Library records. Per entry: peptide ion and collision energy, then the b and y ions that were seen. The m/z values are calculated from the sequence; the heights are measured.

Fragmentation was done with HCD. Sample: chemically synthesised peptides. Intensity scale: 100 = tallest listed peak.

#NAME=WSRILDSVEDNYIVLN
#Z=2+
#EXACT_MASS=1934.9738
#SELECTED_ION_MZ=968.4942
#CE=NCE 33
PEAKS
133.061[10%] [y1];
246.145[19%] [y2];
430.220[8%] [b3];
543.304[6%] [b4];
543.783[9%] [b9++];
601.296[28%] [b10++];
656.388[17%] [b5];
658.318[56%] [b11++];
739.849[100%] [b12++];
771.415[46%] [b6];
796.391[8%] [b13++];
858.447[10%] [b7];
957.515[28%] [b8];
1086.558[20%] [b9];
1201.585[36%] [b10];
1315.628[52%] [b11];
1478.691[46%] [b12];
1591.775[23%] [b13];
1662.870[6%] [y14];
1690.844[7%] [b14]
//

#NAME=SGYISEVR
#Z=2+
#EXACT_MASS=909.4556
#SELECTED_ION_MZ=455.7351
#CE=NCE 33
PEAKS
145.061[13%] [b2];
175.119[35%] [y1];
274.187[30%] [y2];
308.124[28%] [b3];
403.230[9%] [y3];
490.262[100%] [y4];
603.346[74%] [y5];
766.409[13%] [y6];
823.431[10%] [y7]
//

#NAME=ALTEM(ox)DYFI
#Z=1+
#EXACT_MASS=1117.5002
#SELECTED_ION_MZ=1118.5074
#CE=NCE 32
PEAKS
185.128[100%] [b2];
279.170[31%] [y2];
286.176[79%] [b3];
415.219[65%] [b4];
562.254[26%] [b5];
677.281[92%] [b6];
840.344[26%] [b7]
//

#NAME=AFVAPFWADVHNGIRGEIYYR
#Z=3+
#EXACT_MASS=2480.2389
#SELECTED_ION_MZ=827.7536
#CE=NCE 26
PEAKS
175.119[3%] [y1];
219.113[34%] [b2];
318.181[50%] [b3];
389.218[13%] [b4];
486.271[2%] [b5];
563.804[2%] [y9++];
620.825[3%] [y10++];
689.355[4%] [y11++];
738.889[9%] [y12++];
743.372[4%] [y5];
796.402[9%] [y13++];
819.419[4%] [b7];
831.921[17%] [y14++];
924.961[17%] [y15++];
934.466[2%] [b17++];
991.008[2%] [b18++];
998.495[9%] [y16++];
1047.021[100%] [y17++];
1082.540[28%] [y18++];
1132.074[8%] [y19++]
//

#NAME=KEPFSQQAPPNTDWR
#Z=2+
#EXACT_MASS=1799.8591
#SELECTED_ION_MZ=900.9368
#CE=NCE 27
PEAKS
175.119[4%] [y1];
258.145[1%] [b2];
361.198[59%] [y2];
502.266[5%] [b4];
577.273[2%] [y4];
589.298[4%] [b5];
717.357[6%] [b6];
772.368[92%] [y13++];
788.369[10%] [y6];
836.889[10%] [y14++];
845.415[9%] [b7];
885.421[100%] [y7];
916.452[44%] [b8];
956.458[26%] [y8];
1013.505[1%] [b9];
1084.517[11%] [y9];
1212.576[6%] [y10];
1299.608[8%] [y11];
1440.675[18%] [b13];
1543.729[8%] [y13]
//

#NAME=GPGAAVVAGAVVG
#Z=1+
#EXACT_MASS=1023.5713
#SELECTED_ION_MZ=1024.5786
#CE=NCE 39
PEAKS
155.081[47%] [b2];
175.108[3%] [y2];
212.103[35%] [b3];
283.140[69%] [b4];
354.177[100%] [b5];
453.246[75%] [b6];
552.314[15%] [b7];
623.351[7%] [b8];
680.373[8%] [b9];
751.410[7%] [b10]
//

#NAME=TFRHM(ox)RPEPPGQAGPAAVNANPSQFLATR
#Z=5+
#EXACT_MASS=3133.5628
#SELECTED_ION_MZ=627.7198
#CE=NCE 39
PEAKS
175.119[77%] [y1];
230.648[2%] [y4++];
249.123[3%] [b2];
276.167[23%] [y2];
347.204[73%] [y3];
357.843[9%] [b8+++];
390.194[53%] [b9+++];
405.224[15%] [b3];
441.552[14%] [b11+++];
460.288[58%] [y4];
471.740[2%] [b7++];
484.238[18%] [b12+++];
507.918[10%] [b13+++];
526.925[9%] [b14+++];
536.261[60%] [b8++];
542.283[4%] [b4];
552.793[12%] [y10++];
559.276[4%] [b15+++];
582.955[4%] [b16+++];
584.788[43%] [b9++];
607.356[84%] [y5];
633.314[3%] [b10++];
661.825[71%] [b11++];
694.868[14%] [y13++];
701.350[6%] [b20+++];
725.854[70%] [b12++];
730.386[4%] [y14++];
735.415[74%] [y6];
761.373[13%] [b13++];
789.883[100%] [b14++];
807.423[5%] [y16++];
822.447[41%] [y7];
842.942[5%] [y17++];
873.928[11%] [b16++];
909.447[18%] [b17++];
919.500[90%] [y8];
935.482[12%] [y19++];
984.008[23%] [y20++];
1032.535[3%] [y21++];
1033.542[16%] [y9];
1071.515[6%] [b8];
1104.580[6%] [y10];
1218.623[8%] [y11];
1317.691[4%] [y12]
//

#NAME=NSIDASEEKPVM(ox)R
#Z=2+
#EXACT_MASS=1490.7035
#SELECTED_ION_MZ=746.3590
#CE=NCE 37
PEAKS
175.119[20%] [y1];
202.082[100%] [b2];
315.166[30%] [b3];
322.154[5%] [y2];
388.210[1%] [y6++];
421.223[4%] [y3];
430.193[19%] [b4];
452.731[1%] [y7++];
496.247[12%] [y8++];
518.276[60%] [y4];
531.766[13%] [y9++];
589.280[14%] [y10++];
645.822[8%] [y11++];
646.370[23%] [y5];
689.338[4%] [y12++];
775.413[19%] [y6];
846.348[1%] [b8];
904.456[14%] [y7];
991.488[27%] [y8];
1062.525[20%] [y9];
1177.552[29%] [y10];
1290.636[4%] [y11]
//

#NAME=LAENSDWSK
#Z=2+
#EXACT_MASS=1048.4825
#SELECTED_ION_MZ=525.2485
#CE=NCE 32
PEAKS
147.113[9%] [y1];
185.128[70%] [b2];
234.145[21%] [y2];
314.171[6%] [b3];
368.667[1%] [y6++];
420.224[29%] [y3];
433.188[1%] [y7++];
468.707[2%] [y8++];
515.246[1%] [b5];
535.251[12%] [y4];
622.283[23%] [y5];
630.273[1%] [b6];
736.326[49%] [y6];
865.369[100%] [y7];
936.406[78%] [y8]
//

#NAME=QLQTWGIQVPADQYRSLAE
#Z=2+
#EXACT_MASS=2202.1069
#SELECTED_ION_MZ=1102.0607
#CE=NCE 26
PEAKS
219.098[1%] [y2];
242.150[5%] [b2];
370.208[8%] [b3];
471.256[6%] [b4];
575.315[3%] [y5];
657.336[6%] [b5];
714.357[5%] [b6];
738.378[6%] [y6];
827.441[8%] [b7];
866.437[7%] [y7];
866.936[2%] [y15++];
955.500[7%] [b8];
981.464[8%] [y8];
981.489[8%] [y17++];
1028.534[3%] [b18++];
1052.501[2%] [y9];
1054.568[14%] [b9];
1149.553[100%] [y10];
1248.622[19%] [y11];
1376.680[20%] [y12];
1489.765[5%] [y13];
1546.786[24%] [y14];
1732.865[8%] [y15];
1833.913[6%] [y16]
//

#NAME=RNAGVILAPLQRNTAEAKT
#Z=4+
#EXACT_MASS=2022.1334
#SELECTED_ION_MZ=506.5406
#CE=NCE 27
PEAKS
120.066[3%] [y1];
200.109[1%] [b4++];
248.160[5%] [y2];
249.643[1%] [b5++];
271.151[1%] [b2];
306.185[10%] [b6++];
319.198[5%] [y3];
342.188[1%] [b3];
362.727[17%] [b7++];
377.875[1%] [y10+++];
398.245[4%] [b8++];
399.210[11%] [b4];
410.226[35%] [y11+++];
433.905[6%] [y12+++];
445.738[1%] [y8++];
448.240[2%] [y4];
471.600[1%] [y13+++];
498.278[59%] [b5];
502.295[1%] [b14+++];
509.295[1%] [y14+++];
509.767[4%] [y9++];
519.277[1%] [y5];
566.309[5%] [y10++];
611.362[63%] [b6];
614.836[100%] [y11++];
620.325[1%] [y6];
635.366[1%] [b18+++];
650.354[39%] [y12++];
706.896[29%] [y13++];
724.446[18%] [b7];
763.438[4%] [y14++];
795.484[7%] [b8];
1018.528[1%] [y9];
1131.612[1%] [y10];
1228.664[1%] [y11]
//